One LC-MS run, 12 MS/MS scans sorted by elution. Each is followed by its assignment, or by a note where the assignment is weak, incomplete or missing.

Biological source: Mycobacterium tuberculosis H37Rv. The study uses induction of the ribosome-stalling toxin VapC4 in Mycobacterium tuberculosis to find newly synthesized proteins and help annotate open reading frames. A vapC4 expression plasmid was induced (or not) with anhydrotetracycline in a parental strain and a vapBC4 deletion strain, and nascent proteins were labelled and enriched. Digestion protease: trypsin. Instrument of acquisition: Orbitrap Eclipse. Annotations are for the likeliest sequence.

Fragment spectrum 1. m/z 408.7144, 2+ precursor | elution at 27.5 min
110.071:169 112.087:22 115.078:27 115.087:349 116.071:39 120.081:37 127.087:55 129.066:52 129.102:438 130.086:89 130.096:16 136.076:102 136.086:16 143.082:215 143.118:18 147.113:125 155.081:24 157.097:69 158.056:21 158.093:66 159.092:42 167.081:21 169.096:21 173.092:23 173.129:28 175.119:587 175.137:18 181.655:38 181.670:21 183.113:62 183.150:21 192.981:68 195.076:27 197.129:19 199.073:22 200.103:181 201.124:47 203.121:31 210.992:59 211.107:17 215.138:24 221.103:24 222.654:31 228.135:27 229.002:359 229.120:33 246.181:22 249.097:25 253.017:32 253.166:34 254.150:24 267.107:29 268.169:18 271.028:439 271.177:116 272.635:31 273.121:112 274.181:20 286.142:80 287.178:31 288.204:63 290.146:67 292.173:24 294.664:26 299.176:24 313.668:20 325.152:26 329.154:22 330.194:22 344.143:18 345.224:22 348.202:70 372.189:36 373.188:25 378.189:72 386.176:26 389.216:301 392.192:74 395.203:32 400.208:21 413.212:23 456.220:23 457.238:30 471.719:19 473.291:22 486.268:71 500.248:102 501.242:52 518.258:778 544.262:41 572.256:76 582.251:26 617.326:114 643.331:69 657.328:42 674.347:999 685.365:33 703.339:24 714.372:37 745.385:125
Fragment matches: 175.119 = y1+, 290.146 = y2+, 389.216 = y3+, 518.258 = y4+, 617.326 = y5+, 674.347 = y6+, 745.385 = y7+, 143.082 = b2+, 200.103 = b3+, 158.093 = y1-NH3+, 273.121 = y2-NH3+, 372.189 = y3-NH3+, 500.248 = y4-H2O+, 115.087 = a2+, 129.066 = int(AG), 129.102 = int(GV-CO), 157.097 = int(GV), 201.124 = int(VE-CO), 211.107 = int(VE-H2O), 228.135 = int(AGV), 229.120 = int(VE), 286.142 = int(GVE), 344.143 = int(EVD), 112.087 = Imm-R-NH3
Hits: {"AAGVEVDR": 0.99}
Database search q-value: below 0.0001

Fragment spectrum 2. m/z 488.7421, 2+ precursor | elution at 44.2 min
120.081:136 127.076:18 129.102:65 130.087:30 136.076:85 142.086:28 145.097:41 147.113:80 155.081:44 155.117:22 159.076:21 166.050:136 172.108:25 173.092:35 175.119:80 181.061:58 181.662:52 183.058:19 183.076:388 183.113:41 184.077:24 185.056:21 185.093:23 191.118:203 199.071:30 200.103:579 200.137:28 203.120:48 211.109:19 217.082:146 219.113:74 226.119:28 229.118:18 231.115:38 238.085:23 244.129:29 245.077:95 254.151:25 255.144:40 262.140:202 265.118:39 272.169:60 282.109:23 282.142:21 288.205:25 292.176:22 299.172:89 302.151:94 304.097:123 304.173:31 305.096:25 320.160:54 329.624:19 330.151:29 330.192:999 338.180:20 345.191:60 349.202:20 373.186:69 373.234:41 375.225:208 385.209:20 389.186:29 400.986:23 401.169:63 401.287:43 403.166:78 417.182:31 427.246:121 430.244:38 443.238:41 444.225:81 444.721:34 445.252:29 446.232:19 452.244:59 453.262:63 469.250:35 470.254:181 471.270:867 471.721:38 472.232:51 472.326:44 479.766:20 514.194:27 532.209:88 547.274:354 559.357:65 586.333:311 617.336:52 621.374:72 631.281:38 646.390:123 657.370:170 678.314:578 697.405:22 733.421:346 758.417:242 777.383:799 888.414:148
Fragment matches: 147.113 = y1+, 262.140 = y2+, 375.225 = y3+, 547.274 = y5+, 678.314 = y6+, 777.383 = y7+, 200.103 = b2+, 299.172 = b3+, 129.102 = y1-H2O+, 130.087 = y1-NH3+, 244.129 = y2-H2O+, 888.414 = y8-NH3+, 183.076 = b2-NH3+, 282.142 = b3-NH3+, 172.108 = a2+, 304.097 = int(MGD), 401.169 = int(GDLD), 403.166 = int(VMGD), 417.182 = int(MGDL), 184.077 = b2-NH3+ isotope
Hits: {"AQVMGDLDK": 0.99}
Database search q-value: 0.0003
Apparently also in the isolation window: AFTAVGGTPR/2 at m/z 488.76, with 175.119 = y1+, 219.113 = b2+, 320.160 = b3+, 430.244 = y4+, 586.333 = y6+, 657.370 = y7+, 758.417 = y8+

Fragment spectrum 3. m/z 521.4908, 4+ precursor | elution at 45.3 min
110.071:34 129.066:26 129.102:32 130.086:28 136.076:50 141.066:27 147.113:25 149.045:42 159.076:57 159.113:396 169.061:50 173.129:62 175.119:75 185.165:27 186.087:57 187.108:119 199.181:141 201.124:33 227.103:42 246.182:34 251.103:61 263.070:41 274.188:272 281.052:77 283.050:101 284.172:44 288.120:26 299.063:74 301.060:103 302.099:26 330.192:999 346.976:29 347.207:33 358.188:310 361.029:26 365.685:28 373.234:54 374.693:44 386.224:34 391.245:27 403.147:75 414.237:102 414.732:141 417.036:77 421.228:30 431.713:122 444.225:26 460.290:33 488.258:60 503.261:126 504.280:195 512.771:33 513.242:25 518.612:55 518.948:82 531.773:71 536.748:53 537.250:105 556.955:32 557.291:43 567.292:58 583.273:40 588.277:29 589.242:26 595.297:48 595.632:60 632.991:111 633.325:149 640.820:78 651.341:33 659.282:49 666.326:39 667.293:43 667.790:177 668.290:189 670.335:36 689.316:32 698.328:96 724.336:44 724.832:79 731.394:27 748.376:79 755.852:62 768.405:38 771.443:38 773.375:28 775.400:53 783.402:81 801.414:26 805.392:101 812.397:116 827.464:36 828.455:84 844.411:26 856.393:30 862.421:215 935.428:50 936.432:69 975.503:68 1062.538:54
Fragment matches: 147.113 = y1+, 284.172 = y2+, 421.228 = y3+, 748.376 = y6+, 374.693 = y6++, 805.392 = y7+, 862.421 = y8+, 431.713 = y8++, 975.503 = y9+, 488.258 = y9++, 1062.538 = y10+, 531.773 = y10++, 567.292 = y11++, 698.328 = y13++, 537.250 = y15+++, 187.108 = b2+, 589.242 = b6+, 129.102 = y1-H2O+, 130.086 = y1-NH3+, 365.685 = y6-H2O++, 844.411 = y8-H2O+, 666.326 = y13-CH4SO++, 689.316 = y13-H2O++, 159.113 = a2+, 288.120 = int(TGE), 302.099 = int(GED), 403.147 = int(TGED), 110.071 = Imm-H
Hits: {"SVTGEDVDM(ox)ASLGGPETHHK": 0.99}
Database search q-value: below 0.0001
Apparently also in the isolation window: LIC(cam)THC(cam)GEEITAR/3 at m/z 520.58, with 175.119 = y1+, 347.207 = y3+, 460.290 = y4+, 775.400 = y7+, 935.428 = y8+

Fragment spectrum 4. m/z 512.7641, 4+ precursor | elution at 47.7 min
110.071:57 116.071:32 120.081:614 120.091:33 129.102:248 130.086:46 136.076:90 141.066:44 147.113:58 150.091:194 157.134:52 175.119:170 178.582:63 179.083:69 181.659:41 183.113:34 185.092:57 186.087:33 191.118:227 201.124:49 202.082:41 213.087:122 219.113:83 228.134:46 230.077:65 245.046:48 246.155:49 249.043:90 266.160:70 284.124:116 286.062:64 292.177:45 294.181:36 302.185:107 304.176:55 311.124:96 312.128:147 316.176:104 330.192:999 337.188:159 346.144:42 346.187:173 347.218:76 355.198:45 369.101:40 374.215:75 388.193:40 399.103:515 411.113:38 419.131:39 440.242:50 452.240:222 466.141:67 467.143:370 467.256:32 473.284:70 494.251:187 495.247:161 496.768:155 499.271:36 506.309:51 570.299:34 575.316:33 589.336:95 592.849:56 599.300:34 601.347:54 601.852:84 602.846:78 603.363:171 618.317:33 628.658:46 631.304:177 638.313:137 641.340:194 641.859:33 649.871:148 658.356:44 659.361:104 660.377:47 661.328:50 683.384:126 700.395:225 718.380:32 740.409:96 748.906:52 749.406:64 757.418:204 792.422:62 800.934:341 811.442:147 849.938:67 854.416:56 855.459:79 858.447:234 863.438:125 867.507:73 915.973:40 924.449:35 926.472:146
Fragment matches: 175.119 = y1+, 246.155 = y2+, 506.309 = y4+, 603.363 = y5+, 302.185 = y5++, 592.849 = y10++, 649.871 = y11++, 700.395 = y12++, 757.418 = y13++, 800.934 = y14++, 858.447 = y15++, 219.113 = b2+, 748.906 = y13-NH3++, 792.422 = y14-NH3++, 849.938 = y15-NH3++, 191.118 = a2+, 337.188 = int(PEK-H2O), 355.198 = int(PEK), 120.081 = Imm-F, 749.406 = y13-NH3++ isotope
Hits: {"FANDSNTNARPEKPFIAR": 0.99}
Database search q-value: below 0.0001

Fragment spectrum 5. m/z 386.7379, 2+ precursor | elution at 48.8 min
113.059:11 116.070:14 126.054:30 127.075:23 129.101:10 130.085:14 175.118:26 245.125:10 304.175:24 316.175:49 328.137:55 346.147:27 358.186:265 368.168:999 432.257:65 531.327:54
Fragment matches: 175.118 = y1+, 432.257 = y4+, 531.327 = y5+, 245.125 = y2-NH3+
Hits: {"GAIVGLSR": 0.90}
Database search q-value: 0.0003

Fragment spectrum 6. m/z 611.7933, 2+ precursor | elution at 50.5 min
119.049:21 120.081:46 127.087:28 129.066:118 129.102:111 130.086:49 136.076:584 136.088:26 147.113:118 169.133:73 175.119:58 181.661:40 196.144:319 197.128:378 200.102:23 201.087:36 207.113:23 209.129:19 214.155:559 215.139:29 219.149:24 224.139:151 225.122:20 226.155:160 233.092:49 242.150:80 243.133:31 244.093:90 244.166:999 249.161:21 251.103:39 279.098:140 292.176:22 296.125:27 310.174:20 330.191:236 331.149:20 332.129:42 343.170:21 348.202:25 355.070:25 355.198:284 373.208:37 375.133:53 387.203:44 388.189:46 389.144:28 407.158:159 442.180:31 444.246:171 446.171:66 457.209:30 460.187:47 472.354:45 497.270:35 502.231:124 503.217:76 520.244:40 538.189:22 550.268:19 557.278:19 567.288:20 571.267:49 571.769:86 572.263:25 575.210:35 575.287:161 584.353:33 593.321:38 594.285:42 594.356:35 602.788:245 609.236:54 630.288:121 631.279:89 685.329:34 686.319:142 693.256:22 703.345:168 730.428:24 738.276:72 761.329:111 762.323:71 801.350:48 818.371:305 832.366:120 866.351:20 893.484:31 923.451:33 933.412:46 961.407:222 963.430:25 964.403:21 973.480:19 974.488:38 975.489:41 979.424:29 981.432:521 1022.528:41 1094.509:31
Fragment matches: 147.113 = y1+, 244.166 = y2+, 373.208 = y3+, 444.246 = y4+, 575.287 = y5+, 703.345 = y6+, 818.371 = y7+, 981.432 = y8+, 1094.509 = y9+, 242.150 = b2+, 520.244 = b4+, 979.424 = b8+, 129.102 = y1-H2O+, 130.086 = y1-NH3+, 226.155 = y2-H2O+, 355.198 = y3-H2O+, 557.278 = y5-H2O+, 685.329 = y6-H2O+, 686.319 = y6-NH3+, 343.170 = y6-H2O++, 801.350 = y7-NH3+, 963.430 = y8-H2O+, 964.403 = y8-NH3+, 224.139 = b2-H2O+, 225.122 = b2-NH3+, 387.203 = b3-H2O+, 388.189 = b3-NH3+, 502.231 = b4-H2O+, 503.217 = b4-NH3+, 630.288 = b5-H2O+, 631.279 = b5-NH3+, 761.329 = b6-H2O+, 832.366 = b7-H2O+, 961.407 = b8-H2O+, 214.155 = a2+, 602.788 = precursor-H2O++, 201.087 = int(AE), 244.093 = int(DQ), 251.103 = int(YD-CO), 279.098 = int(YD), 332.129 = int(MAE), 375.133 = int(DQM), 407.158 = int(YDQ), 446.171 = int(DQMA), 460.187 = int(QMAE), 136.076 = Imm-Y
Hits: {"QIYDQMAEPK": 0.99}
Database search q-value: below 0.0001

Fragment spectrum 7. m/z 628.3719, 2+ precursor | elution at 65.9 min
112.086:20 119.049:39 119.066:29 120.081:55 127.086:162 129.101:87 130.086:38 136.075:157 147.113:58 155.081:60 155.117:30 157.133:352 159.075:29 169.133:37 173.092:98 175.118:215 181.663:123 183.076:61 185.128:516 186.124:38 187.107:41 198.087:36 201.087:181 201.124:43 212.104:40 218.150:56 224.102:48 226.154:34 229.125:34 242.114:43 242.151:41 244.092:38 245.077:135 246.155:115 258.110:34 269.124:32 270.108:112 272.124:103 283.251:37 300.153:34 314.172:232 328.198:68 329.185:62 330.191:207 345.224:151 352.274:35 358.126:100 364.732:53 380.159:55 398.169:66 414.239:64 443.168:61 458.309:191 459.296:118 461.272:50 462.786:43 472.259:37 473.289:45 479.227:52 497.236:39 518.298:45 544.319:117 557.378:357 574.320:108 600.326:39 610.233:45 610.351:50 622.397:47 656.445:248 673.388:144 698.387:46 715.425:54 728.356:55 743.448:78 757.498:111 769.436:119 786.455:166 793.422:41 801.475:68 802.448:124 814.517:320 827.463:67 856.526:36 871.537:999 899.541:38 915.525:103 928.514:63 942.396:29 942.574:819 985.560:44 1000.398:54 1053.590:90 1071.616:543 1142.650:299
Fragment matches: 175.118 = y1+, 246.155 = y2+, 345.224 = y3+, 458.309 = y4+, 557.378 = y5+, 656.445 = y6+, 757.498 = y7+, 814.517 = y8+, 871.537 = y9+, 942.574 = y10+, 1071.616 = y11+, 1142.650 = y12+, 185.128 = b2+, 314.172 = b3+, 328.198 = y3-NH3+, 462.786 = y10-H2O++, 157.133 = a2+, 159.075 = int(GT), 173.092 = int(AE-CO), 183.076 = int(AE-H2O), 201.087 = int(AE), 201.124 = int(TV), 258.110 = int(EAG), 272.124 = int(AEA), 112.086 = Imm-R-NH3
Hits: {"IAEAGGTVVLVAR": 0.99}
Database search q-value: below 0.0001

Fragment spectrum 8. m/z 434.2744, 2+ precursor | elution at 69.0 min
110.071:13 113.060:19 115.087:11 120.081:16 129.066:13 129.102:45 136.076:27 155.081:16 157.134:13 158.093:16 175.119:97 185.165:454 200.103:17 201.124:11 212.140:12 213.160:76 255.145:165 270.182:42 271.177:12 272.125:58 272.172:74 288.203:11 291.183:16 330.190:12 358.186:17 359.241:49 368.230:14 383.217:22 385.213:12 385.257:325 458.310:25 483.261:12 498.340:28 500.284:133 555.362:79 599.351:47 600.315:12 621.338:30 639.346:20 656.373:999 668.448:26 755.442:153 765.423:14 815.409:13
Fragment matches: 175.119 = y1+, 288.203 = y2+, 498.340 = y4+, 555.362 = y5+, 668.448 = y6+, 129.066 = b2+, 200.103 = b3+, 158.093 = y1-NH3+, 271.177 = y2-NH3+
Hits: {"AGALGPLIR": 0.80, "AGALGLPIR": 0.05}
Apparently also in the isolation window: LVGVDLPR/2 at m/z 434.77, with 213.160 = b2+, 270.182 = b3+, 272.172 = y2+, 385.257 = y3+, 500.284 = y4+, 599.351 = y5+, 656.373 = y6+, 755.442 = y7+

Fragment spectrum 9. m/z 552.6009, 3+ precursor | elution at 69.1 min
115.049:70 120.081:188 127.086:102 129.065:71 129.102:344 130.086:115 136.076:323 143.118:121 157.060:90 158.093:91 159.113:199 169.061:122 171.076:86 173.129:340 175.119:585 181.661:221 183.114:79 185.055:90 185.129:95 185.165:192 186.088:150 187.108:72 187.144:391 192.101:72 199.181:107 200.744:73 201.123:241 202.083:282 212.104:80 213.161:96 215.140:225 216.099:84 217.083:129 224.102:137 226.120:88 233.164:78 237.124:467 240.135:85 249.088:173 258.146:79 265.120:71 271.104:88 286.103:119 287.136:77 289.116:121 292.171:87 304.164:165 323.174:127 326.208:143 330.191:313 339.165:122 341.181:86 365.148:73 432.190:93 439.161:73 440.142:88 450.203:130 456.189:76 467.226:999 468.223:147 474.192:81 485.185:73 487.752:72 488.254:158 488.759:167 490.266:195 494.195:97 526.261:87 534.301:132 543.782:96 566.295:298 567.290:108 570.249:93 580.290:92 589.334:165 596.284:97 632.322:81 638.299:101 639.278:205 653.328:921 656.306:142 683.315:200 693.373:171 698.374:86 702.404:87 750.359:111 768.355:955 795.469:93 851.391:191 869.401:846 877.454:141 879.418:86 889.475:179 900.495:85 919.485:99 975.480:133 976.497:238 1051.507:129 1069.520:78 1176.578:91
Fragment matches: 175.119 = y1+, 304.164 = y2+, 467.226 = y3+, 566.295 = y4+, 653.328 = y5+, 768.355 = y6+, 869.401 = y7+, 1069.520 = y9+, 202.083 = b2+, 289.116 = b3+, 474.192 = b5+, 158.093 = y1-NH3+, 287.136 = y2-NH3+, 450.203 = y3-NH3+, 851.391 = y7-H2O+, 1051.507 = y9-H2O+, 526.261 = y9-H2O++, 185.055 = b2-NH3+, 271.104 = b3-H2O+, 456.189 = b5-H2O+, 570.249 = b6-NH3+, 656.306 = b7-H2O+, 240.135 = int(GLS-H2O), 258.146 = int(GLS), 136.076 = Imm-Y
Hits: {"SNSQGLSLTDSVYER": 0.99}
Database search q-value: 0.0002

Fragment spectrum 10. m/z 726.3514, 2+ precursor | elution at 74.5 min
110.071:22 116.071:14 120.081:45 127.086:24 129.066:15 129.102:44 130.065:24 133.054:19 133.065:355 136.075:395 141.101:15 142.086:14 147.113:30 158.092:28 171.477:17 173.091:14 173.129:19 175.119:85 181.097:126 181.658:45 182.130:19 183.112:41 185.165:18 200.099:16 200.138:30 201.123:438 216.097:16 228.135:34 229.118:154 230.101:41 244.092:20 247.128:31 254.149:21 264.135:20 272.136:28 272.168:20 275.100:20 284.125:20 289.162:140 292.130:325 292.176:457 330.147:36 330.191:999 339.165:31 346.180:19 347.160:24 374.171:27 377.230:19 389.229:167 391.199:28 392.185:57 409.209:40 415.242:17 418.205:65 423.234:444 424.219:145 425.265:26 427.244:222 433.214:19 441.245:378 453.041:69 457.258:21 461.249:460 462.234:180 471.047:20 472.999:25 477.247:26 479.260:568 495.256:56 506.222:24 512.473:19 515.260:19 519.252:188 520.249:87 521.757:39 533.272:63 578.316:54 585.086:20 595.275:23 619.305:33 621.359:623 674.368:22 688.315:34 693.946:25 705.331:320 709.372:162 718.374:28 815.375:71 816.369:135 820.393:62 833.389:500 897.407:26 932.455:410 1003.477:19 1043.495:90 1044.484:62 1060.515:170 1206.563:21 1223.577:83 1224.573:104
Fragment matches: 175.119 = y1+, 289.162 = y3+, 418.205 = y4+, 519.252 = y5+, 705.331 = y6+, 833.389 = y7+, 932.455 = y8+, 1060.515 = y9+, 1223.577 = y10+, 229.118 = b2+, 392.185 = b3+, 619.305 = b5+, 158.092 = y1-NH3+, 272.136 = y3-NH3+, 815.375 = y7-H2O+, 816.369 = y7-NH3+, 1043.495 = y9-NH3+, 521.757 = y9-H2O++, 1206.563 = y10-NH3+, 374.171 = b3-H2O+, 201.123 = a2+, 244.092 = int(EGG), 391.199 = int(YQV), 515.260 = int(VQWT), 136.075 = Imm-Y, 1224.573 = y10+ isotope
Hits: {"DIYQVQWTEGGR": 0.99}
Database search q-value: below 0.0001

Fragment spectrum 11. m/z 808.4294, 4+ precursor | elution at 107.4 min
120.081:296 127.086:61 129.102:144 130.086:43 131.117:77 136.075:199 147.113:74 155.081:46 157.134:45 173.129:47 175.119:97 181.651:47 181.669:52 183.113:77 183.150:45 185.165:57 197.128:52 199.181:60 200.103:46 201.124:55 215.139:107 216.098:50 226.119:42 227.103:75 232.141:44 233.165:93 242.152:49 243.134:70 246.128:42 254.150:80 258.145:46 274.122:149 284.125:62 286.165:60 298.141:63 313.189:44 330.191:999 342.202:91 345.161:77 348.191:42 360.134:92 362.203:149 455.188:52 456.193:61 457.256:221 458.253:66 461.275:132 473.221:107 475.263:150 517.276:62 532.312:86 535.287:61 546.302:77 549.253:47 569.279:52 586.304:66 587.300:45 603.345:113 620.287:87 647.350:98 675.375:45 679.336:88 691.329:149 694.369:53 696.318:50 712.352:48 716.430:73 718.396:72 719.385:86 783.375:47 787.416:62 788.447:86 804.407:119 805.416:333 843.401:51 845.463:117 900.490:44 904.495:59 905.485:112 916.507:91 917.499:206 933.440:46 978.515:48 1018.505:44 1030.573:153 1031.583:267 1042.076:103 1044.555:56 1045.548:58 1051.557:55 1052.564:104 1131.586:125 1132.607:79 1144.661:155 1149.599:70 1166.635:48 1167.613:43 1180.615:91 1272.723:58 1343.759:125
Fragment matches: 147.113 = y1+, 362.203 = y3+, 461.275 = y4+, 532.312 = y5+, 603.345 = y6+, 716.430 = y7+, 845.463 = y8+, 916.507 = y9+, 1044.555 = y10+, 1131.586 = y11+, 243.134 = b2+, 342.202 = b3+, 1166.635 = b12+, 129.102 = y1-H2O+, 130.086 = y1-NH3+, 258.145 = y2-NH3+, 546.302 = b11-H2O++, 1149.599 = b12-NH3+, 215.139 = a2+, 242.152 = int(AAV), 284.125 = int(GPE), 298.141 = int(PEA), 120.081 = Imm-F, 136.075 = Imm-Y
Hits: {"ELVLKPVEGSGGYGIVFGPEASQAELAAVSQK": 0.90}
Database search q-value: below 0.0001
Apparently also in the isolation window: VTFIVDPNNEIQFVSATAGSVGR/3 at m/z 807.75, with 175.119 = y1+, 201.124 = b2+, 232.141 = y2+, 348.191 = b3+, 475.263 = y5+, 647.350 = y7+, 675.375 = b6+, 805.416 = y9+, 1051.557 = y11+

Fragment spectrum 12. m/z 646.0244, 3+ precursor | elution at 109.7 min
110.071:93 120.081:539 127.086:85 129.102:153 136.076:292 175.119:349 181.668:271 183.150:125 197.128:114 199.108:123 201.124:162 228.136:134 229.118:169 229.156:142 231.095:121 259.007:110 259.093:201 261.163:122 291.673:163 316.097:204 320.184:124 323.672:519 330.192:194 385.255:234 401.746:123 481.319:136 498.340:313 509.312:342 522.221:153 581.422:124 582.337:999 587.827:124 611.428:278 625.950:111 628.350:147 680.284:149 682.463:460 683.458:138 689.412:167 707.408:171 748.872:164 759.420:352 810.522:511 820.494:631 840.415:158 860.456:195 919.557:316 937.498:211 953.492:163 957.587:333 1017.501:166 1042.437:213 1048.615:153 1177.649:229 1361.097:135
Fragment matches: 175.119 = y1+, 323.672 = y5++, 759.420 = y6+, 1017.501 = y8+, 509.312 = b5+, 707.408 = b7+, 820.494 = b8+, 919.557 = b9+, 1048.615 = b10+, 1177.649 = b11+, 582.337 = y5-CH4SO+, 291.673 = y5-CH4SO++
Hits: {"APLNLPTLVEELPM(ox)VQR": 0.99}
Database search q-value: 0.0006